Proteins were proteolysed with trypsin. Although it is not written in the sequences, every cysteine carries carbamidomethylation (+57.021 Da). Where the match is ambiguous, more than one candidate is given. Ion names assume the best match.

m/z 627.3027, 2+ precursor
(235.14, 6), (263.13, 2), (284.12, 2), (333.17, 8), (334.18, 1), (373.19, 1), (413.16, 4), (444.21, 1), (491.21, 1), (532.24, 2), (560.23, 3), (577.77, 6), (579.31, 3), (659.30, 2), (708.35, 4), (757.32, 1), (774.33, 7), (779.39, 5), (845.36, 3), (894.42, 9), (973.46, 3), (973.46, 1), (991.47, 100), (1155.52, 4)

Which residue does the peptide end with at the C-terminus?
K, that is, lysine.

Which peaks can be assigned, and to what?
333.17: y3; 579.31: y5; 708.35: y6; 779.39: y7; 894.42: y8; 991.47: y9; 577.77: y10++; 263.13: b2; 973.46: y9-H2O; 235.14: a2; 413.16: internal PDAE; 491.21: internal EFVD; 560.23: internal PDAEF; 659.30: internal PDAEFV

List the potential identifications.
VYPDAEFVDAK (0.99)

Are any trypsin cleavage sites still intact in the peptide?
None present.

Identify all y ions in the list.
y3, y5, y6, y7, y8, y9 and y10.

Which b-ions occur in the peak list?
b2.